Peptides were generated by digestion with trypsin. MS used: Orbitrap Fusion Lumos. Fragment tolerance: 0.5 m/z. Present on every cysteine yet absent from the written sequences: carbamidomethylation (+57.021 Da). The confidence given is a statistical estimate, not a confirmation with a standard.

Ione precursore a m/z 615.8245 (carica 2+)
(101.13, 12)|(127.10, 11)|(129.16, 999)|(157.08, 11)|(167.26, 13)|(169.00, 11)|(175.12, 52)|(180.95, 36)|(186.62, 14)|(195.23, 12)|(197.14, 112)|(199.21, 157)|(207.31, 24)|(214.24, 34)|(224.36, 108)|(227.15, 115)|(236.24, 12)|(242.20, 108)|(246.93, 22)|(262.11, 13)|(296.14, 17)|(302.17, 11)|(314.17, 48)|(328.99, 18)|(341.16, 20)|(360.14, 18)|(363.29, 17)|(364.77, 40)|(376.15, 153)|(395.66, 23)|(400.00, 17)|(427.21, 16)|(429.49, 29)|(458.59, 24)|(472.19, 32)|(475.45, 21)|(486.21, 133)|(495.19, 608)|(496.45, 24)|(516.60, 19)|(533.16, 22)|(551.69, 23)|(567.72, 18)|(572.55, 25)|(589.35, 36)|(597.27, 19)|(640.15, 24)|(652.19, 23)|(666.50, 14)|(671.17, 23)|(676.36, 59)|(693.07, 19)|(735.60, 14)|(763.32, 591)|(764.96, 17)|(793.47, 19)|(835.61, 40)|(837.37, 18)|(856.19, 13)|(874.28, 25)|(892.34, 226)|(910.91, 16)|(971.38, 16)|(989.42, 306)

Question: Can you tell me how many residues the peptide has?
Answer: A total of 12 residues.

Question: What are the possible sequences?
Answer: KIPESSNVGGSR - confident, 99%

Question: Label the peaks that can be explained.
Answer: y1 175.12 | a2 214.24 | b2-H2O 224.36 | b2 242.20 | y4 376.15 | y10-H2O(2+) 486.21 | y10(2+) 495.19 | y11(2+) 551.69 | y6 589.35 | y7 676.36 | y8 763.32 | y9 892.34 | y10 989.42